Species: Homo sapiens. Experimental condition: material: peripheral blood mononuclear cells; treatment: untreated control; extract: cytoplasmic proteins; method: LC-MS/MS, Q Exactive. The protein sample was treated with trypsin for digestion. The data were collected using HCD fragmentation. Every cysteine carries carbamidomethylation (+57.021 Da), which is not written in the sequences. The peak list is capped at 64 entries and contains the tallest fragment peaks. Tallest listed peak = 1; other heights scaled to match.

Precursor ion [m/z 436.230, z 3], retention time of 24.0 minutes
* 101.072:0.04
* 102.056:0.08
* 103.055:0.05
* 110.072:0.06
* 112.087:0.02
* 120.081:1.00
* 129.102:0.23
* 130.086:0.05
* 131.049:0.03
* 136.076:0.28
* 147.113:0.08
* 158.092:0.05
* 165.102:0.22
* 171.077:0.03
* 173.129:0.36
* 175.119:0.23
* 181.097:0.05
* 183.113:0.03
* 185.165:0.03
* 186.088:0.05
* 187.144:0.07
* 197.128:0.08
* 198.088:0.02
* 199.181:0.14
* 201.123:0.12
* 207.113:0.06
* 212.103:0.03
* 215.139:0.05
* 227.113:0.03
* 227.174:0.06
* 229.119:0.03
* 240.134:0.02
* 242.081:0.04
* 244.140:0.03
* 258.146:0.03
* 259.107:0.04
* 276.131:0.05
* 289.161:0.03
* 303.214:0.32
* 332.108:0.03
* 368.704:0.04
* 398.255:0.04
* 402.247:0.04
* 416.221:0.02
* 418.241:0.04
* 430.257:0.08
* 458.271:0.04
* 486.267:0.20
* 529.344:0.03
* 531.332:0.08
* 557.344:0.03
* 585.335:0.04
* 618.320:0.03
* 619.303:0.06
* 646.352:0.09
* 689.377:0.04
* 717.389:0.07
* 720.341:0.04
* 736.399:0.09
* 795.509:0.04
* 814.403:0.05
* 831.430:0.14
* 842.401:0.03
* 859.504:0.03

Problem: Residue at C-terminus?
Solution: Arginine, i.e. R.

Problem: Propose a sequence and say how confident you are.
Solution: FQSLNADIN[Deamidated]KR
Confidence: almost certain, 99%
Also possible: n/a

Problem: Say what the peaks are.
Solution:
* 101.072 = imm Q
* 112.087 = imm R-17
* 120.081 = imm F
* 158.092 = y1-17
* 175.119 = y1
* 259.107 = b2-17
* 276.131 = b2
* 303.214 = y2
* 416.221 = y7^2+
* 418.241 = y3
* 646.352 = y5
* 717.389 = y6
* 814.403 = y7-17
* 831.430 = y7

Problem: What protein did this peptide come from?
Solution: Leukocyte elastase inhibitor (SERPINB1, P30740), residues 70 to 80.

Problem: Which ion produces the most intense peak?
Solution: The peak at m/z 120.081 comes from imm F, that is, the immonium ion of phenylalanine.